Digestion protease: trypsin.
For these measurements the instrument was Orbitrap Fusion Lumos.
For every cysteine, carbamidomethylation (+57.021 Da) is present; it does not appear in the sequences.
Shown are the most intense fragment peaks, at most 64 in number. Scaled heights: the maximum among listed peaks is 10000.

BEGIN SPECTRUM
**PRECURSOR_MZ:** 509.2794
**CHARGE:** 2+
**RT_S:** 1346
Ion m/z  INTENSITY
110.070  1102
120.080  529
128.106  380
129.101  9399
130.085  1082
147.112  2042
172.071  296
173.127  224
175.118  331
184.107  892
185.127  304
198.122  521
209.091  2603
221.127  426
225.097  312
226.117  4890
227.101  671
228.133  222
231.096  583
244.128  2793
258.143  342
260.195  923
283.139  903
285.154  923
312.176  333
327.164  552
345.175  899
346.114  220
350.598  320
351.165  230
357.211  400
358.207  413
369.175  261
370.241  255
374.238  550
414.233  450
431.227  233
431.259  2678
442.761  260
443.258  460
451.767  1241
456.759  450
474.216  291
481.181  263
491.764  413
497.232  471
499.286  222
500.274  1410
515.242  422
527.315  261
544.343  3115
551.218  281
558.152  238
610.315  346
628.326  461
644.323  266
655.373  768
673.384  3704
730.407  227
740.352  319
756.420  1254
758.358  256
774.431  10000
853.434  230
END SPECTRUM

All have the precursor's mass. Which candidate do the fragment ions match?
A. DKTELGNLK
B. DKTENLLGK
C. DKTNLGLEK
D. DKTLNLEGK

Selected: A, DKTELGNLK. The b and y ion matches total 13 for A, 8 for B, 6 for C and 6 for D.

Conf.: high
Ion assignments:
m/z 129.101: y1-H2O
m/z 130.085: y1-NH3
m/z 147.112: y1
m/z 172.071: int(GN)
m/z 226.117: b2-H2O
m/z 227.101: b2-NH3
m/z 228.133: int(NL)
m/z 231.096: int(TE)
m/z 244.128: b2
m/z 260.195: y2
m/z 285.154: int(LGN)
m/z 327.164: b3-H2O
m/z 345.175: b3
m/z 357.211: y3-NH3
m/z 374.238: y3
m/z 414.233: y4-NH3
m/z 431.259: y4
m/z 442.761: y8-H2O++
m/z 443.258: y8-NH3++
m/z 451.767: y8++
m/z 474.216: b4
m/z 500.274: parent-H2O++
m/z 527.315: y5-NH3
m/z 544.343: y5
m/z 644.323: b6
m/z 655.373: y6-H2O
m/z 673.384: y6
m/z 740.352: b7-H2O
m/z 756.420: y7-H2O
m/z 758.358: b7
m/z 774.431: y7
m/z 853.434: b8-H2O